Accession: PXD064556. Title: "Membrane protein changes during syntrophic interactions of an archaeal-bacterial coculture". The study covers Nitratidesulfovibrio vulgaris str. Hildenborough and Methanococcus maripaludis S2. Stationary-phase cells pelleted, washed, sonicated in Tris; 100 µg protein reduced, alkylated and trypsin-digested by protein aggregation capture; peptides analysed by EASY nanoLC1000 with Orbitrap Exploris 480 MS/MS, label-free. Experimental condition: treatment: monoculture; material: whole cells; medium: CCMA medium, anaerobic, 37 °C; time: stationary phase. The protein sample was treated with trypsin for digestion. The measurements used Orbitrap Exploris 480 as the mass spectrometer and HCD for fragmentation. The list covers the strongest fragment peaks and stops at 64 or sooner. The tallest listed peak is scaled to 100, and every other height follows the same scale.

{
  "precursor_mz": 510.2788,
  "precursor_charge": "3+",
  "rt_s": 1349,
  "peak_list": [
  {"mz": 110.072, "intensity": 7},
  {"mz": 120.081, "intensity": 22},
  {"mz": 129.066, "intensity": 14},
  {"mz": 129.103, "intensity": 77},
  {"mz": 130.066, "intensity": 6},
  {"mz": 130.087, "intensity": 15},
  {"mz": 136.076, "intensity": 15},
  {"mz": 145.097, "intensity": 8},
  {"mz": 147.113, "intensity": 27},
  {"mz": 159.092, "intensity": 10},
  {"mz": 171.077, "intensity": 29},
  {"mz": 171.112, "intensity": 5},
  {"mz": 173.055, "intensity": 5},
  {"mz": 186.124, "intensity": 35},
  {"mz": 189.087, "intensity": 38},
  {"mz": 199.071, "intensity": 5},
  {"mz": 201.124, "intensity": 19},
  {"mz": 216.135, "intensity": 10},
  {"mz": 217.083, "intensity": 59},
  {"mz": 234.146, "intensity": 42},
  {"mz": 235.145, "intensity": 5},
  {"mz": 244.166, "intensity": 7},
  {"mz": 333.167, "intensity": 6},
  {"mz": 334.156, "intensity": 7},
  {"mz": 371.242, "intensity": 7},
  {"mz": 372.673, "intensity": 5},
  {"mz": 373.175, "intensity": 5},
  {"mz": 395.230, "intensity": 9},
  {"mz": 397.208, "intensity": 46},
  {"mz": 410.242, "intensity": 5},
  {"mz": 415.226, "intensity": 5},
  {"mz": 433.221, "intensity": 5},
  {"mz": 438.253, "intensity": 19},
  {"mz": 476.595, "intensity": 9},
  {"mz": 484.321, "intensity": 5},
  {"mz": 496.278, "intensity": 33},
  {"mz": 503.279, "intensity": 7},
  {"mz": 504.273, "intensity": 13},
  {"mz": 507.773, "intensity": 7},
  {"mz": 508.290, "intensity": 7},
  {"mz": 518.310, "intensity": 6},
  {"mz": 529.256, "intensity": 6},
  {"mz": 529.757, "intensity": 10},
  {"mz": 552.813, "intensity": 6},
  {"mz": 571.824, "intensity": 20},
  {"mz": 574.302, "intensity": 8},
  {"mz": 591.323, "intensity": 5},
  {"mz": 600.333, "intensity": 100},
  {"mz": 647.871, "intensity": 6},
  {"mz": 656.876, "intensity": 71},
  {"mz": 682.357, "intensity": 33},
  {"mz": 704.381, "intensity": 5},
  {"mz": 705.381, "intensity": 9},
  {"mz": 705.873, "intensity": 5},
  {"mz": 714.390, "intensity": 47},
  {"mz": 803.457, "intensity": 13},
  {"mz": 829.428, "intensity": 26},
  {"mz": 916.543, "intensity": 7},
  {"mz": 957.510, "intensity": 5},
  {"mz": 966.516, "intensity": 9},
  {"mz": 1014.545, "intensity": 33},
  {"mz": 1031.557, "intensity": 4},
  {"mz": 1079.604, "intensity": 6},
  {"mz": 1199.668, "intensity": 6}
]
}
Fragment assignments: 600.333 -> y_10++ | 129.103 -> y_1-H2O | 656.876 -> y_11++ | 217.083 -> b_2 | 714.390 -> y_12++ | 397.208 -> y_3 | 234.146 -> y_2 | 189.087 -> a_2 | 186.124 -> internal GK | 1014.545 -> y_8 | 496.278 -> y_4 | 682.357 -> y_5 | 147.113 -> y_1 | 829.428 -> y_6 | 120.081 -> F immonium | 571.824 -> y_9++ | 438.253 -> y_11+++ | 136.076 -> Y immonium | 130.087 -> y_1-NH3 | 504.273 -> parent-H2O+++ | 216.135 -> y_2-H2O | 159.092 -> W immonium | 476.595 -> y_12+++ | 705.381 -> y_12-H2O++ | 371.242 -> internal GKGK | 334.156 -> internal FW | 507.773 -> y_8++ | 647.871 -> y_11-H2O++ | 333.167 -> y_5-NH3++ | 1199.668 -> y_10 | 591.323 -> y_10-H2O++ | 705.873 -> y_12-NH3++ | 199.071 -> b_2-H2O | 171.112 -> internal IG
Best match: TDIGKGKFWVYSK (99%)
Molecular formula: C73H109N17O19
Theoretical neutral mass: 1527.8086 Da
Bonds covered: 11 of 12
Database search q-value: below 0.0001
Measured neutral mass: 1527.815 Da
Order not shown by the fragments: G6-K7